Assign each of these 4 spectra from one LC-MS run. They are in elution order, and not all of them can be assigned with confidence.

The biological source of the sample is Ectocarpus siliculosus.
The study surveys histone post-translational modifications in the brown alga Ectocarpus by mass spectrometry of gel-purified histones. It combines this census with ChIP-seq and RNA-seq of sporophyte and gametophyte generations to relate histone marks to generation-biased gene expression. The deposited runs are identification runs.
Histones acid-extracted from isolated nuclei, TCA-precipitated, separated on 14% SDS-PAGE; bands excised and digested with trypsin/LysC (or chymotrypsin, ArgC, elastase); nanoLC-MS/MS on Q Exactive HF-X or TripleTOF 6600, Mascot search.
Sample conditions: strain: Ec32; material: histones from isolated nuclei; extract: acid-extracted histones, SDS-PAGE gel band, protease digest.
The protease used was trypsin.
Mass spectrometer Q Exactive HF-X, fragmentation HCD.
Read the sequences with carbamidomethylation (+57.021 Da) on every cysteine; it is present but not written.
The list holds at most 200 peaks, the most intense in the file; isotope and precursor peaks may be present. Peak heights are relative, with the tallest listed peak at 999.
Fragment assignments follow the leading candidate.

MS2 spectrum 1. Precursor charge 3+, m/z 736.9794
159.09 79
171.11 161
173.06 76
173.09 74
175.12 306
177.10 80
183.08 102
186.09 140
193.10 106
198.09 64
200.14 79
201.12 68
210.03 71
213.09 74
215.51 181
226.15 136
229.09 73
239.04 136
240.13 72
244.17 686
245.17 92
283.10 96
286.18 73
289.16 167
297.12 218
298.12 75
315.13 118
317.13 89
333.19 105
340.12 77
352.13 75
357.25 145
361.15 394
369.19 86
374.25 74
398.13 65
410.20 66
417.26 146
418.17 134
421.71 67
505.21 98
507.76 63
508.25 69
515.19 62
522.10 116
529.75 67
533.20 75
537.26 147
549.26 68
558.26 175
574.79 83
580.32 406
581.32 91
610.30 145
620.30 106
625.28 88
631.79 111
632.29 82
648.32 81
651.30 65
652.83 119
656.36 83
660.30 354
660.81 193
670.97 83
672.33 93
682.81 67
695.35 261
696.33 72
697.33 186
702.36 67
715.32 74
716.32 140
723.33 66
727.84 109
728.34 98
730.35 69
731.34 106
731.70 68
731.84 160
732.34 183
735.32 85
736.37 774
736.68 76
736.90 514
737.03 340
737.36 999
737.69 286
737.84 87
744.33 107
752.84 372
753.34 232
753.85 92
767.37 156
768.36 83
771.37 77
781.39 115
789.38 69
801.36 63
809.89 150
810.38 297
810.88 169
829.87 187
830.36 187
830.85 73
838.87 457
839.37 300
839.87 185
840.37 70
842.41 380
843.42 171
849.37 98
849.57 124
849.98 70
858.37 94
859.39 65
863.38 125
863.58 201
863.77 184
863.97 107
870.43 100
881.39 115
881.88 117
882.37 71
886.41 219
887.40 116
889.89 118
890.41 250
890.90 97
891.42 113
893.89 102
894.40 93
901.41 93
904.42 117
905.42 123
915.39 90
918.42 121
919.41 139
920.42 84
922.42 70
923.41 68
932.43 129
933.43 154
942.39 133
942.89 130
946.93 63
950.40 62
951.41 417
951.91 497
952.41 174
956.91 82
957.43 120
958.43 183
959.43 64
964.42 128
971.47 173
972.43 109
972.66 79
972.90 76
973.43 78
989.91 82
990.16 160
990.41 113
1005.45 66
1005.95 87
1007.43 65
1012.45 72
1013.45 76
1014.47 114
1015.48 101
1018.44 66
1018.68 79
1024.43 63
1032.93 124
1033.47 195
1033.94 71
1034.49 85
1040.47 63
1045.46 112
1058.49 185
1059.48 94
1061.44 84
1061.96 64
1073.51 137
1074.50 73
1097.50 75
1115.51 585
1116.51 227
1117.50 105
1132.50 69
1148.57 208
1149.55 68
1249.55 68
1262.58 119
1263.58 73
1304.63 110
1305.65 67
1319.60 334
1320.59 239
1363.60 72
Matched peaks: 175.12 is y1; 289.16 is y2; 417.26 is y3; 580.32 is y4; 695.35 is y5; 842.41 is y6; 421.71 is y6^2; 971.47 is y7; 1058.49 is y8; 529.75 is y8^2; 1115.51 is y9; 558.26 is y9^2; 1262.58 is y10; 631.79 is y10^2; 1319.60 is y11; 660.30 is y11^2; 752.84 is y13^2; 838.87 is y15^2; 951.41 is y18^2; 1032.93 is y19^2; 1061.44 is y20^2; 533.20 is b6; 1040.47 is y8-18; 1097.50 is y9-18; 549.26 is y9-18^2; 651.30 is y11-18^2; 715.32 is y12-18^2; 744.33 is y13-17^2; 801.36 is y14-18^2; 829.87 is y15-18^2; 893.89 is y17-18^2; 942.39 is y18-18^2; 1024.43 is y19-17^2; 515.19 is b6-18; 505.21 is a6; 186.09 is int GAG; 283.10 is int N(-17.03)GAG; 632.29 is y10^2 M+1; 660.81 is y11^2 M+1; 753.34 is y13^2 M+1; 753.85 is y13^2 M+2; 839.37 is y15^2 M+1; 843.42 is y6 M+1; 894.40 is y17-18^2 M+1; 942.89 is y18-18^2 M+1; 951.91 is y18^2 M+1; 952.41 is y18^2 M+2; 1116.51 is y9 M+1; 1263.58 is y10 M+1; 1320.59 is y11 M+1
Interpretation: SGYN(-17.03)GAGDGQGFGSEFDYKNR
ID confidence: 0.70
Precursor neutral mass: 2207.916 Da

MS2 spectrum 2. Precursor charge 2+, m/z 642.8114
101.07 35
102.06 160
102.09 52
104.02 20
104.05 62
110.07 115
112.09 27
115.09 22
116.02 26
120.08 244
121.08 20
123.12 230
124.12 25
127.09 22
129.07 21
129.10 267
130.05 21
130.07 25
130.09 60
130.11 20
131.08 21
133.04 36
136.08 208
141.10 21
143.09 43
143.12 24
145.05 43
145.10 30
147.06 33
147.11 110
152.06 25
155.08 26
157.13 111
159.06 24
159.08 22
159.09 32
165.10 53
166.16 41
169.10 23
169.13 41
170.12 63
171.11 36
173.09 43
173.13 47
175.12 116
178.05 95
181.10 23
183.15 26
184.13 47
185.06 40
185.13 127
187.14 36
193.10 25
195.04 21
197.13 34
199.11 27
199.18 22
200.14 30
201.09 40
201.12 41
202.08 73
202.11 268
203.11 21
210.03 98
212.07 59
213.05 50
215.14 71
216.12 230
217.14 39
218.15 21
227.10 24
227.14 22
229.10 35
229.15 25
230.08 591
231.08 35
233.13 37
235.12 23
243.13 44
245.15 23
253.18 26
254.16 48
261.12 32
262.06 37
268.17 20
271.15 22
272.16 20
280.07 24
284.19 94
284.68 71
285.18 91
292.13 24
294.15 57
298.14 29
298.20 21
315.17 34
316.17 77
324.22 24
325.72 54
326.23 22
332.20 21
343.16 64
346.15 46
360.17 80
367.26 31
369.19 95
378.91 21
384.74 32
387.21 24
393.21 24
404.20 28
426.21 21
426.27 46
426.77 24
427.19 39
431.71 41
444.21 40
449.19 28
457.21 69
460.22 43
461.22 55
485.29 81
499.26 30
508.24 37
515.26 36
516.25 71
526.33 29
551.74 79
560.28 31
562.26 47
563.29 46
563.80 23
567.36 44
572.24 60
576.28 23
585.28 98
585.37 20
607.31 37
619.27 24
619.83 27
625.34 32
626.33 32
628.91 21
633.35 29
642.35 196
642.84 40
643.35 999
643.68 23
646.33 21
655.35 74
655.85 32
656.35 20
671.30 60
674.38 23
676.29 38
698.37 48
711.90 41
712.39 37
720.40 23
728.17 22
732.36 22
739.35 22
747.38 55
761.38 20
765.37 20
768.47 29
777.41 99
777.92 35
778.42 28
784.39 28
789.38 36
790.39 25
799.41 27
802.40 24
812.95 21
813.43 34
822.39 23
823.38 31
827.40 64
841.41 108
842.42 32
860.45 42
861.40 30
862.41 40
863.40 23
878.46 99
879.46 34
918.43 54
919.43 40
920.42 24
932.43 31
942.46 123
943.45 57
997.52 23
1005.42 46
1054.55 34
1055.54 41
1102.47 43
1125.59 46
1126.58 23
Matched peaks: 147.11 is y1; 294.15 is y2; 457.21 is y3; 572.24 is y4; 671.30 is y5; 784.39 is y6; 841.41 is y7; 942.46 is y8; 1055.54 is y9; 230.08 is b2; 343.16 is b3; 444.21 is b4; 129.10 is y1-18; 130.09 is y1-17; 393.21 is y3-64; 508.24 is y4-64; 607.31 is y5-64; 720.40 is y6-64; 777.41 is y7-64; 878.46 is y8-64; 212.07 is b2-18; 213.05 is b2-17; 427.19 is b4-17; 202.08 is a2; 315.17 is a3; 272.16 is int ITG; 104.05 is imm. M; 136.08 is imm. Y; 231.08 is b2 M+1; 778.42 is y7-64 M+1; 842.42 is y7 M+1; 879.46 is y8-64 M+1; 943.45 is y8 M+1
Interpretation: NN(+0.98)ITGLVDYM(+15.99)K
ID confidence: 0.60
Alternative assignments: N(+0.98)NITGLVDYM(+15.99)K 0.40
The site of the modification is ambiguous.
Precursor neutral mass: 1283.608 Da

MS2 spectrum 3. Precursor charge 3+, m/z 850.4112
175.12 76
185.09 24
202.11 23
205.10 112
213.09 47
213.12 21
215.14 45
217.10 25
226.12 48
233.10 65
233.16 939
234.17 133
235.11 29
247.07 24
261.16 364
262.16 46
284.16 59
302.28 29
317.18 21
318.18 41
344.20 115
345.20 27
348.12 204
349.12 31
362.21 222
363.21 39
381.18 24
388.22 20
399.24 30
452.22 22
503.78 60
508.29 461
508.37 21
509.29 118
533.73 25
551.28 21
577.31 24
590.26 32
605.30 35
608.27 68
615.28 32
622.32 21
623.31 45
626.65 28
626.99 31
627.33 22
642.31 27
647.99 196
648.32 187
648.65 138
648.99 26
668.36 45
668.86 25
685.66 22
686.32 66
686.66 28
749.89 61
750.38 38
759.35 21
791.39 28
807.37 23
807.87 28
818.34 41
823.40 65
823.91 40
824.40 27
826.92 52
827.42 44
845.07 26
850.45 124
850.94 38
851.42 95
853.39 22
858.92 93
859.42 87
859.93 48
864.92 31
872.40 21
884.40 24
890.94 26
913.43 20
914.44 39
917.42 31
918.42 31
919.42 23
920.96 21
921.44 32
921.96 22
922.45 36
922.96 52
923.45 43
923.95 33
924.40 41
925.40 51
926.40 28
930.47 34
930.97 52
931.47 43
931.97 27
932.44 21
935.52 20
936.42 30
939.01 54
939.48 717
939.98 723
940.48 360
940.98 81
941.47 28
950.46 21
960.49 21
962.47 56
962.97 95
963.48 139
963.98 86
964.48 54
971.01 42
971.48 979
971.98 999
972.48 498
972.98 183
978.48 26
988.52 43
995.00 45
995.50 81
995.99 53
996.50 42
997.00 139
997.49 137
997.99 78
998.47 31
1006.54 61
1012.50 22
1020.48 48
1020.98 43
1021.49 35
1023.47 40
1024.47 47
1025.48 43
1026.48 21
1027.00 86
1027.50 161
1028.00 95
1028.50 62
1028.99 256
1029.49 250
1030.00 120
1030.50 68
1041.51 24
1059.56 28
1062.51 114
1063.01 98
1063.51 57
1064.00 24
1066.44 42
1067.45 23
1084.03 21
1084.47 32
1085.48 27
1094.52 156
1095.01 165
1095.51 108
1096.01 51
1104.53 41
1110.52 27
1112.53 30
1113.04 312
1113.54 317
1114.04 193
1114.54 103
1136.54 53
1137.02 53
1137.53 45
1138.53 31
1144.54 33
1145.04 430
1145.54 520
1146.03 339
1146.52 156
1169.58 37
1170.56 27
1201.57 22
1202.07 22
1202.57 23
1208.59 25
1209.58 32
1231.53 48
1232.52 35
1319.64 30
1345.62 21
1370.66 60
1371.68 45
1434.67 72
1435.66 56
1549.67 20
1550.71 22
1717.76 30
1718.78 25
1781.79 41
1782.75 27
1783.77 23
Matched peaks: 175.12 is y1; 508.29 is y4; 623.31 is y5; 1006.54 is y8; 503.78 is y8^2; 668.36 is y11^2; 749.89 is y12^2; 823.40 is y13^2; 858.92 is y14^2; 922.96 is y15^2; 971.48 is y16^2; 1028.99 is y17^2; 1094.52 is y18^2; 1145.04 is y19^2; 1201.57 is y20^2; 261.16 is b2; 362.21 is b3; 608.27 is b5; 1104.53 is y9-17; 826.92 is y14-64^2; 914.44 is y15-17^2; 939.48 is y16-64^2; 962.47 is y16-18^2; 962.97 is y16-17^2; 997.00 is y17-64^2; 1020.48 is y17-17^2; 1062.51 is y18-64^2; 1113.04 is y19-64^2; 1169.58 is y20-64^2; 344.20 is b3-18; 590.26 is b5-18; 233.16 is a2; 185.09 is int DP-28; 205.10 is int TM-28; 213.09 is int DP; 215.14 is int IT; 226.12 is int PQ; 233.10 is int TM; 247.07 is int MD; 348.12 is int TMD; 234.17 is a2 M+1; 262.16 is b2 M+1; 345.20 is b3-18 M+1; 349.12 is int TMD M+1; 363.21 is b3 M+1; 509.29 is y4 M+1; 668.86 is y11^2 M+1; 750.38 is y12^2 M+1; 823.91 is y13^2 M+1; 827.42 is y14-64^2 M+1; 859.42 is y14^2 M+1; 923.45 is y15^2 M+1; 939.98 is y16-64^2 M+1; 940.48 is y16-64^2 M+2; 940.98 is y16-64^2 M+3; 963.48 is y16-17^2 M+1; 963.98 is y16-17^2 M+2; 964.48 is y16-17^2 M+3; 971.98 is y16^2 M+1; 972.48 is y16^2 M+2; 972.98 is y16^2 M+3; 997.49 is y17-64^2 M+1; 997.99 is y17-64^2 M+2; 1020.98 is y17-17^2 M+1; 1021.49 is y17-17^2 M+2; 1029.49 is y17^2 M+1; 1030.00 is y17^2 M+2; 1030.50 is y17^2 M+3; 1063.01 is y18-64^2 M+1; 1063.51 is y18-64^2 M+2; 1095.01 is y18^2 M+1; 1095.51 is y18^2 M+2; 1096.01 is y18^2 M+3; 1113.54 is y19-64^2 M+1; 1114.04 is y19-64^2 M+2; 1114.54 is y19-64^2 M+3; 1145.54 is y19^2 M+1; 1146.03 is y19^2 M+2; 1146.52 is y19^2 M+3; 1202.07 is y20^2 M+1; 1202.57 is y20^2 M+2
Interpretation: FITMDPQAM(+15.99)YTIDRINN(+0.98)GLYR
ID confidence: 0.98
Modifications: oxidation on M9 and deamidation on N17
Mass error: +1.1 ppm
Matched intensity: 74%
Precursor neutral mass: 2548.212 Da
Order taken from the database: T11-D13, R14-N16, G18-Y20

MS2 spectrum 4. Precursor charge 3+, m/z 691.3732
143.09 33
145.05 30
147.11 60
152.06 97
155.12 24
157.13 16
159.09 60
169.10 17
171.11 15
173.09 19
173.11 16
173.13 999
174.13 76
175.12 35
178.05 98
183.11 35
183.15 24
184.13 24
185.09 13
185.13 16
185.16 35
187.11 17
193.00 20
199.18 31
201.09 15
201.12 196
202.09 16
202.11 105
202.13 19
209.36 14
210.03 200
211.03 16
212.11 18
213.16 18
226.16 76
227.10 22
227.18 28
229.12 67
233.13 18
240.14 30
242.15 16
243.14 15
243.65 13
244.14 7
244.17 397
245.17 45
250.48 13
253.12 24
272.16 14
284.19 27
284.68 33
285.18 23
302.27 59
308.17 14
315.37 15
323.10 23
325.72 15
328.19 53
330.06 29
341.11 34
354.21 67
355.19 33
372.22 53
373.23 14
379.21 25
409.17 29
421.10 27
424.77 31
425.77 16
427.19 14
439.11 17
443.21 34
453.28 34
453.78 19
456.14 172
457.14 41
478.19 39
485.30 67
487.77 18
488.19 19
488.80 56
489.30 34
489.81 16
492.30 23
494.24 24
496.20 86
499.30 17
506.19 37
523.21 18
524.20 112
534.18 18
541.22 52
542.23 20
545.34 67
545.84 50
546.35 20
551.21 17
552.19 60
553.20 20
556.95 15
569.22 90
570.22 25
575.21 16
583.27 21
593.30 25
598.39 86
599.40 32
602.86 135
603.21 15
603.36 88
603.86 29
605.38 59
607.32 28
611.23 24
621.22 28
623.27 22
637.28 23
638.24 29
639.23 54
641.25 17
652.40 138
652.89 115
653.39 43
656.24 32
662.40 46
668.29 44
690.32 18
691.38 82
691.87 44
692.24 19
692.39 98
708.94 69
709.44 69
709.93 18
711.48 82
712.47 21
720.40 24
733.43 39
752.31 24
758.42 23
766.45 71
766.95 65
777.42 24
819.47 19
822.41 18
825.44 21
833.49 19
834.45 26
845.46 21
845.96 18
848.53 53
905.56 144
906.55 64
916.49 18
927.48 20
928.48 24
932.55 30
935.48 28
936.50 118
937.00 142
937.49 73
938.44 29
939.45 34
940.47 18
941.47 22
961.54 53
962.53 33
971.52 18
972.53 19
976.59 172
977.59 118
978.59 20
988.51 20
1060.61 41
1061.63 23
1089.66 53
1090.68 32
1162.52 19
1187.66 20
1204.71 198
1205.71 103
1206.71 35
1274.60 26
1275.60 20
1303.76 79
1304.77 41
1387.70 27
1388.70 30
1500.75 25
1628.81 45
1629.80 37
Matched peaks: 147.11 is y1; 244.17 is y2; 372.22 is y3; 485.30 is y4; 598.39 is y5; 711.48 is y6; 848.53 is y7; 424.77 is y7^2; 905.56 is y8; 453.28 is y8^2; 976.59 is y9; 488.80 is y9^2; 1089.66 is y10; 545.34 is y10^2; 1204.71 is y11; 602.86 is y11^2; 1303.76 is y12; 652.40 is y12^2; 708.94 is y13^2; 766.45 is y14^2; 936.50 is y17^2; 201.12 is b2; 427.19 is b4; 541.22 is b5; 226.16 is y2-18; 354.21 is y3-18; 355.19 is y3-17; 183.11 is b2-18; 409.17 is b4-18; 523.21 is b5-18; 524.20 is b5-17; 638.24 is b6-18; 639.23 is b6-17; 752.31 is b7-17; 173.13 is a2; 691.38 is p^3; 157.13 is int IA-28; 185.13 is int IA; 185.16 is int LV-28; 199.18 is int IL-28; 213.16 is int LV; 227.18 is int IL; 229.12 is int DL; 242.15 is int LQ; 308.17 is int GHI; 323.10 is int D(-18.01)EN-18; 328.19 is int DLV; 341.11 is int D(-18.01)EN; 379.21 is int IAGH; 443.21 is int DLVD; 456.14 is int D(-18.01)END; 174.13 is a2 M+1; 202.13 is b2 M+1; 245.17 is y2 M+1; 373.23 is y3 M+1; 453.78 is y8^2 M+1; 457.14 is int D(-18.01)END M+1; 489.30 is y9^2 M+1; 542.23 is b5 M+1; 545.84 is y10^2 M+1; 546.35 is y10^2 M+2; 599.40 is y5 M+1; 603.36 is y11^2 M+1; 603.86 is y11^2 M+2; 709.44 is y13^2 M+1; 766.95 is y14^2 M+1; 937.00 is y17^2 M+1; 977.59 is y9 M+1; 978.59 is y9 M+2; 1090.68 is y10 M+1; 1205.71 is y11 M+1; 1206.71 is y11 M+2; 1304.77 is y12 M+1
Interpretation: SLD(-18.01)ENDLVDIAGHILLQPK
ID confidence: 0.85
Alternative assignments: SLDE(-18.01)NDLVDIAGHILLQPK 0.05
The site of the modification is ambiguous.
Modifications: dehydration on D3
Mass error: +1.4 ppm
Matched intensity: 60%
Precursor neutral mass: 2071.098 Da
Order taken from the database: S1-L2, D3-E4